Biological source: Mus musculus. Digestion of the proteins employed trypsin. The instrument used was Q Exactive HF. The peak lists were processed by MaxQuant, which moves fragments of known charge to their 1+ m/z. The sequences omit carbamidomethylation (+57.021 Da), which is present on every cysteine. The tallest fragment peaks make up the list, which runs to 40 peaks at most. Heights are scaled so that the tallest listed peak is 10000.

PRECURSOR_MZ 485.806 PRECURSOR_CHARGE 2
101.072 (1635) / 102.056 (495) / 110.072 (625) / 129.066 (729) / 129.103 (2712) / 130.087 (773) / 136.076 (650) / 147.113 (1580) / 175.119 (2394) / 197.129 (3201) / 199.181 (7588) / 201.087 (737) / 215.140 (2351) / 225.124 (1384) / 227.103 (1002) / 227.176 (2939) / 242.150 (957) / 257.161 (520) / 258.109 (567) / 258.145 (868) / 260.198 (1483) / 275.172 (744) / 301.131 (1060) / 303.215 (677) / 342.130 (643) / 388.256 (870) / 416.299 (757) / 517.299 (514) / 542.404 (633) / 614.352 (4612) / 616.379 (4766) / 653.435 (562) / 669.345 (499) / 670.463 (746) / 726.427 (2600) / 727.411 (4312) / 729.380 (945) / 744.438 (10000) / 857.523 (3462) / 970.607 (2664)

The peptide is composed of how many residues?
A total of 8 residues.

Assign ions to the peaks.
101.072 [imm Q], 102.056 [imm E], 175.119 [y1], 199.181 [a2], 201.087 [int EA], 227.176 [b2], 242.150 [int LQ], 258.109 [int QE], 303.215 [y2], 416.299 [y3], 616.379 [y5], 726.427 [y6-H2O], 727.411 [y6-NH3], 744.438 [y6], 857.523 [y7], 970.607 [p]

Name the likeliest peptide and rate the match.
{"LLQEALKR": 0.98}

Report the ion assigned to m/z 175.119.
The ion at m/z 175.119 is y1, corresponding to the last residue (R), charge 1+.